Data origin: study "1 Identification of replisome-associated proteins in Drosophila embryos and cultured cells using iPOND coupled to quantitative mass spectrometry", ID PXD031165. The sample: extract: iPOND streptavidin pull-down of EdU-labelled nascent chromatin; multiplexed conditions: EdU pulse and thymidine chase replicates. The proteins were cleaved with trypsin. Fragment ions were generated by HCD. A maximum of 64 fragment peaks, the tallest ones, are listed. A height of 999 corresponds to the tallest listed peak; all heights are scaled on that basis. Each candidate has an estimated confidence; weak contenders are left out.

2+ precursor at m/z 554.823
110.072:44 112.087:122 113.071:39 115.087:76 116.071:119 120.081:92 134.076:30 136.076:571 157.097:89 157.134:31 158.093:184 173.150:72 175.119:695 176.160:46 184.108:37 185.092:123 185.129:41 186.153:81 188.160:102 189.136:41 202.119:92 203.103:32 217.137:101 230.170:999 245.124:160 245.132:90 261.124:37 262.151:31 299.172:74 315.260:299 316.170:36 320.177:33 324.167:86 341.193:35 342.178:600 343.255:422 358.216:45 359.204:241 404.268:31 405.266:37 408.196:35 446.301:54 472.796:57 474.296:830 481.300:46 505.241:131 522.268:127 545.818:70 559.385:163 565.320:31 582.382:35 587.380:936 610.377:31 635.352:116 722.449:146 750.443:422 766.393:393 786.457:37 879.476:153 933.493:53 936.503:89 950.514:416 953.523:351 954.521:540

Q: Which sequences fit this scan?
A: [TMT6plex]-IMLYPSR
Estimated probability: 0.99

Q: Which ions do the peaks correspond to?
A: imm R-NH3 at 112.087, imm Y at 136.076, int. PS-CO at 157.097, y1-NH3 at 158.093, y1 at 175.119, int. PS at 185.092, int. ML-CO at 217.137, tag ion at 230.170, y2-NH3 at 245.124, int. ML at 245.132, int. YP at 261.124, y2 at 262.151, a1 at 315.260, y3-H2O at 341.193, y3-NH3 at 342.178, b1 at 343.255, y3 at 359.204, int. MLY at 408.196, a2 at 446.301, b2 at 474.296, y4-NH3 at 505.241, y4 at 522.268, precursor-H2O^2 at 545.818, a3 at 559.385, b3 at 587.380, y5 at 635.352, a4 at 722.449, b4 at 750.443, y6 at 766.393

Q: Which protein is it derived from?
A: Large ribosomal subunit protein eL33 (RpL35A, Q9VNB9), residues 150 to 156.